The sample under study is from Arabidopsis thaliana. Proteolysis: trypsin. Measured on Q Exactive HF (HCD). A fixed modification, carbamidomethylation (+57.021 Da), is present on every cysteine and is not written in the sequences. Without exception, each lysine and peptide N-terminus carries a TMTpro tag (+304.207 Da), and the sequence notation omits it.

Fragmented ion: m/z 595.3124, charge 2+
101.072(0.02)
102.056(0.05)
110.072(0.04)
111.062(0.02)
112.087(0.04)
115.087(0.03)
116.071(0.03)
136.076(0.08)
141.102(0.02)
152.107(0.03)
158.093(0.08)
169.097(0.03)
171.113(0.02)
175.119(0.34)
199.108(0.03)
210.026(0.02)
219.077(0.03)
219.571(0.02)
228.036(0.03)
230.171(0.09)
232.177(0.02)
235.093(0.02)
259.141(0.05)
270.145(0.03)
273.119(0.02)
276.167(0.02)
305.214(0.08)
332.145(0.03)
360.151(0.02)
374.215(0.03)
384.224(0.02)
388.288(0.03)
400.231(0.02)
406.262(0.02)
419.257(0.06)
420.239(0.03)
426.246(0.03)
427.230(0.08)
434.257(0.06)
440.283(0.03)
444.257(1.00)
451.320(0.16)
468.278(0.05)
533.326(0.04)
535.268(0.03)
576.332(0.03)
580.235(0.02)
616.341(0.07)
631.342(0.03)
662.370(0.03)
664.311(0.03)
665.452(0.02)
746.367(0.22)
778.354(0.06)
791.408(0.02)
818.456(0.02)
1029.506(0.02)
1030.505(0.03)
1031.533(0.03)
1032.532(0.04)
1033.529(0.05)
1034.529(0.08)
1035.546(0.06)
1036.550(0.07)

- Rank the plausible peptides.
  YYDPATR
Match probability: 95%
Also possible: nothing close

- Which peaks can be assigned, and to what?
  immonium R-NH3 = 112.087, immonium Y = 136.076, int. PA-CO = 141.102, y1-NH3 = 158.093, int. PA = 169.097, y1 = 175.119, y2-NH3 = 259.141, int. PAT = 270.145, y2 = 276.167, whole tag = 305.214, y4-H2O = 426.246, y4-NH3 = 427.230, a1 = 440.283, y4 = 444.257, b1 = 468.278, b2 = 631.342, b3 = 746.367

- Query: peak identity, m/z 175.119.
  Ion y1 is the peak at m/z 175.119: the last residue (R), charge 1+.

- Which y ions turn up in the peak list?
  y1, y2 and y4.

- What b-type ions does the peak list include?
  b1, b2 and b3.

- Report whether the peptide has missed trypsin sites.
  Count: 0.